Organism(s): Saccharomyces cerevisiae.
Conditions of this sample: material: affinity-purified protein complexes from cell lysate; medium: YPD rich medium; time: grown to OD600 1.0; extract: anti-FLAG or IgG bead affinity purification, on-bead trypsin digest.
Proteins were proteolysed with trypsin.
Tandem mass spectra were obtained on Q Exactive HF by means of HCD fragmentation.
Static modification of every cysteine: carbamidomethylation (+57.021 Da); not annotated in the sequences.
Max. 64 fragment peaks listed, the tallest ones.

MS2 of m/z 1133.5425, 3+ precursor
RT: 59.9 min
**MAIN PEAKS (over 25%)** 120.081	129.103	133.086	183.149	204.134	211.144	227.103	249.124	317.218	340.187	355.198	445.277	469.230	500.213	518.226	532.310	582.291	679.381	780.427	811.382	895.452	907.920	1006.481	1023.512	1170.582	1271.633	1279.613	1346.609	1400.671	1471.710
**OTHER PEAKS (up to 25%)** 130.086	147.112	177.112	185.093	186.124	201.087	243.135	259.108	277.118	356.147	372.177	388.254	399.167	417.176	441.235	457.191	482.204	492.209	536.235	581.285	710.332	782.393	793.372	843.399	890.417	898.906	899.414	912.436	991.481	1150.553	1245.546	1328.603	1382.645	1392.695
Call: EFGTTPEKPEETPLEELAETFQDTFSGALGK
P(correct): 0.99
Modifications: none; Chemical formula: C151H228N34O55; Monoisotopic mass: 3397.6089 Da; Error: -1.0 ppm; Intensity explained: 81%; Bonds covered: 20 of 30; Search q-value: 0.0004; Residues whose order the peaks leave open: E1-F2, G3-T5, P6-K8, P9-T12, P13-E15
Assignments: y2+ 204.134, int PLEE 469.230, y3+ 317.218, y11+ 1170.582, y6+ 532.310, int PLE 340.187, y9+ 895.452, y12+ 1271.633, int PEK 355.198, y10+ 1023.512, b12+ 1346.609, y5+ 445.277, y1-H2O+ 129.103, int PL 211.144, b5-H2O+ 518.226, y13+ 1400.671, y8+ 780.427, y7+ 679.381, F immonium 120.081, b16++ 907.920, int PE 227.103, int PL-CO 183.149, y14+ 1471.710, a2+ 249.124, y10-NH3+ 1006.481, b15++ 843.399, y1+ 147.112, y4+ 388.254, b5+ 536.235, b12-H2O+ 1328.603, y2-H2O+ 186.124, b8+ 890.417, int LEE 372.177, b4-H2O+ 417.176, int PEKPEE 710.332, b16-NH3++ 899.414, int ETPL 441.235, int PEET 457.191, y1-NH3+ 130.086, int LE 243.135, b2+ 277.118, b16-H2O++ 898.906, int TFQD 492.209, b2-H2O+ 259.108, y13-H2O+ 1382.645, int PEE 356.147, int AE 201.087